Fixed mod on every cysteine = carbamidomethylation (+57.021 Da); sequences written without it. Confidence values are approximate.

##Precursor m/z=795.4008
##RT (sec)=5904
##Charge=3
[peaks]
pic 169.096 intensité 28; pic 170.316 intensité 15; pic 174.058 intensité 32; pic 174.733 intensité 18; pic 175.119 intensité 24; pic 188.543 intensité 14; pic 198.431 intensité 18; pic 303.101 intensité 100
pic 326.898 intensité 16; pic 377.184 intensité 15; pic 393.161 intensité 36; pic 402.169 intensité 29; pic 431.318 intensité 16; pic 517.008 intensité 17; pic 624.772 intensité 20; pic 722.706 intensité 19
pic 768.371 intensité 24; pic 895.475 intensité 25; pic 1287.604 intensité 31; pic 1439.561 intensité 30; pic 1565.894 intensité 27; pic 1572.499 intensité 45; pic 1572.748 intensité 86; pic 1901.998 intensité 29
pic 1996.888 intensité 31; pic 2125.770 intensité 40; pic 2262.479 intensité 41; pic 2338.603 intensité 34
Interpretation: [Acetyl]-MEVITIPALSDNYMYVVIDR
Posterior probability: 0.90
Mods: acetylation on the N-terminus
Chemical formula: C107H170N24O33S2
Mass error: +0.1 ppm
Share of listed intensity explained: 28%
Protein: hydroxyacylglutathione hydrolase (G4VRK1)
Precursor neutral mass: 2383.181 Da
Identified fragments:
175.12,y1
895.48,y7
1287.60,y10
174.06,b1
303.10,b2
402.17,b3

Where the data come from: In terms of species, the sample is from Schistosoma mansoni. The sample: material: esophageal fragment; time: adult, 45 days after mouse infection. Enzymatic digestion was performed using trypsin.